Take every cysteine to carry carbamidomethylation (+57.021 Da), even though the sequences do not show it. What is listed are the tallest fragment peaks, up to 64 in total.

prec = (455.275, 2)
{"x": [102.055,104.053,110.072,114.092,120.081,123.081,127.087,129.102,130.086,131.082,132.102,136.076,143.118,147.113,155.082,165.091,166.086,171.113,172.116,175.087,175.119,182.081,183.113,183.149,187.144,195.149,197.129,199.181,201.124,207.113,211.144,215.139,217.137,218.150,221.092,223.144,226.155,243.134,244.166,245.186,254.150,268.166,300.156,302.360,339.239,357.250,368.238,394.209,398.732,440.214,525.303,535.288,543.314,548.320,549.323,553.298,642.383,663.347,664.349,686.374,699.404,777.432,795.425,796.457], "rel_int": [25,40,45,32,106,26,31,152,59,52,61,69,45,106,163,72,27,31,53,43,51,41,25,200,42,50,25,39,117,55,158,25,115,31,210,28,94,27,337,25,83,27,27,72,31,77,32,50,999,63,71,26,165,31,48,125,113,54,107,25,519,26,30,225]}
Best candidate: LPGVGQ[Deamidated]LPK
ID confidence: secure, 98%
Competing matches: nothing close
PTMs: deamidation on Q6
Formula: C42H72N10O12
Intensity explained: 65%
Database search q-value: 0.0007
Species: Legionella pneumophila
Assigned peaks:
- 147.113: y1+
- 244.166: y2+
- 357.250: y3+
- 543.314: y5+
- 642.383: y6+
- 699.404: y7+
- 796.457: y8+
- 398.732: y8++
- 211.144: b2+
- 268.166: b3+
- 553.298: b6+
- 129.102: y1-H2O+
- 130.086: y1-NH3+
- 226.155: y2-H2O+
- 339.239: y3-H2O+
- 535.288: b6-H2O+
- 183.149: a2+
- 525.303: a6+
- 127.087: internal-PG-CO
- 155.082: internal-PG
- 215.139: internal-Q[Deamidated]L-CO
- 243.134: internal-Q[Deamidated]L
- 254.150: internal-PGV
- 300.156: internal-GQ[Deamidated]L
- 440.214: internal-PGVGQ[Deamidated]

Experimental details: This one is from Legionella pneumophila. The digesting enzyme was trypsin. Measured on Q Exactive (HCD).